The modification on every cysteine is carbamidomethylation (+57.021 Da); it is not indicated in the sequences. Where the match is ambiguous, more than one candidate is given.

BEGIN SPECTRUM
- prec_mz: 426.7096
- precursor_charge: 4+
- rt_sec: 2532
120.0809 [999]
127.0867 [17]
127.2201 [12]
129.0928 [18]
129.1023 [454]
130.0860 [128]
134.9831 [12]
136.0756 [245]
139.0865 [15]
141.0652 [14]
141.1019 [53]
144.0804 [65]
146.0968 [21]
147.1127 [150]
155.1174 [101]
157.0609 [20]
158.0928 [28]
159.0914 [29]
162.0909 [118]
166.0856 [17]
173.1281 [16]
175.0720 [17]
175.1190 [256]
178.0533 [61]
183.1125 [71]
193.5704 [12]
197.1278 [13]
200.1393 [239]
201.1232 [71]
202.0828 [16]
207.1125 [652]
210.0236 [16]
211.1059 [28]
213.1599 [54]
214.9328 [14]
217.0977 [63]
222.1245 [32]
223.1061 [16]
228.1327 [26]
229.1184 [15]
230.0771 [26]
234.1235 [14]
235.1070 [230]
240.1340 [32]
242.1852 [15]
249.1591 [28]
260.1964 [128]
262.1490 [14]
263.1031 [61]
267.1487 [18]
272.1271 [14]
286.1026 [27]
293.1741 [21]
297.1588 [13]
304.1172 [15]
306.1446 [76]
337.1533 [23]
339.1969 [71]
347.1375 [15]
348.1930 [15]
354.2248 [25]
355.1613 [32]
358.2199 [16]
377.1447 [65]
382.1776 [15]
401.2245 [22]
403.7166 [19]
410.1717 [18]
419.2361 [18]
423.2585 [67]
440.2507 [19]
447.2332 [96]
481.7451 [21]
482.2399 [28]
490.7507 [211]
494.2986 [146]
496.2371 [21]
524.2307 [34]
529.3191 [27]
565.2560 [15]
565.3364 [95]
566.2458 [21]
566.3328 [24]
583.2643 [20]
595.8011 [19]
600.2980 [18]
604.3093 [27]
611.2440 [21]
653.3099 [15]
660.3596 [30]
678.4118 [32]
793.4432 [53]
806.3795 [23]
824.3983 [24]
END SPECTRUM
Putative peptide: SFFDNISSEMKSRR (confident)
Elemental formula: C72H114N22O24S
Calculated mass: 1702.8097 Da
Intensity explained: 55%
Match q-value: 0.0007
Stretches of unproven order: S1-F2, M10-R13
Fragment assignments:
imm(F)	120.0809
a2+	207.1125
y1+	175.1190
int NI-CO	200.1393
b2+	235.1070
y8++	490.7507
y7++	447.2332
int IS	201.1232
int IS-H2O	183.1125
y5++	339.1969
int FDN	377.1447
b2-H2O+	217.0977
int FD	263.1031
y5-NH3+	660.3596
y1-NH3+	158.0928
y8-NH3++	482.2399
y10++	604.3093
y4-NH3+	529.3191
int DN	230.0771
int NI	228.1327
y3-NH3+	401.2245
b5+	611.2440
y8-H2O++	481.7451
int SS-H2O	157.0609
y10-NH3++	595.8011
y6++	403.7166
int FFD	410.1717
int SS	175.0720
int DN-CO	202.0828
int IS-CO	173.1281
y11-NH3++	653.3099
b3+	382.1776

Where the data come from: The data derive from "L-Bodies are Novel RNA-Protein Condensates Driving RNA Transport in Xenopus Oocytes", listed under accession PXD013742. Sample origin: Xenopus laevis. Conditions of this sample: material: oocyte lysate, cross-linked, size-exclusion void-volume fractions; time: stage II oocyte. The protease here was trypsin. Measurements were performed with Q Exactive as the instrument.